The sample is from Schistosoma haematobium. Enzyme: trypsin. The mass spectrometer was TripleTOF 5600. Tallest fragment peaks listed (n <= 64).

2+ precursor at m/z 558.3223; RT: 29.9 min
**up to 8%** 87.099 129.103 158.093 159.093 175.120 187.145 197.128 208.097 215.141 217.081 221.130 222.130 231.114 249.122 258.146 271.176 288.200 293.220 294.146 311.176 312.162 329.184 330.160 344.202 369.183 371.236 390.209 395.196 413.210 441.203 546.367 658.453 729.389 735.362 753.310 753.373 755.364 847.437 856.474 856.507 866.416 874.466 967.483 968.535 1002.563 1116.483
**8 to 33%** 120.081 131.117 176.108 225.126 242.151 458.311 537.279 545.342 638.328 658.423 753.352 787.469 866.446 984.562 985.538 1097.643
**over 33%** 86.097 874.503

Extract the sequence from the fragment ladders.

Precursor neutral mass is 1114.630 Da (m/z 558.3223, charge state 2+).

y-ion ladder, read starting at the C-terminus, from H2O plus a proton (19.018):
y1 175.120: +156.102 = R
y? 458.311: +283.191 = a gap (residues unknown)
y? 545.342: +87.031 = S
y? 658.423: +113.081 = L/I
y? 787.469: +129.046 = E
y? 874.503: +87.034 = S
y? 1002.563: +128.060 = Q
Intact peptide (MH+) less the final y ion: 113.07 = L/I

b ladder (N-terminus first), start = proton (1.007):
b2 242.151: +241.144 = a gap that may be L/I + Q (this step gives no order)
b3 329.184: +87.033 = S

These singly charged ions give only part of the sequence: LQSELS<gap 283.191>R. I and L are not distinguished.

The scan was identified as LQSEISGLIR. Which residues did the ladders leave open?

GLI weighs 283.190, for the gap of 283.191.
Whole peptide: calculated 1114.635 Da, measured 1114.630.

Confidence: almost certain, 99%
Ion assignments: L/I immonium (86.097); L/I immonium 13C (87.099); y1-NH3 (158.093); y1 (175.120); SE internal (217.081); b2-NH3 (225.126); b2 (242.151); ISG internal (258.146); y2-NH3 (271.176); b3-H2O (311.176); b3 (329.184); b4-NH3 (441.203); y4 (458.311); y5 (545.342); y6 (658.423); y7 (787.469); y8 (874.503); y9-NH3 (985.538); y9 (1002.563)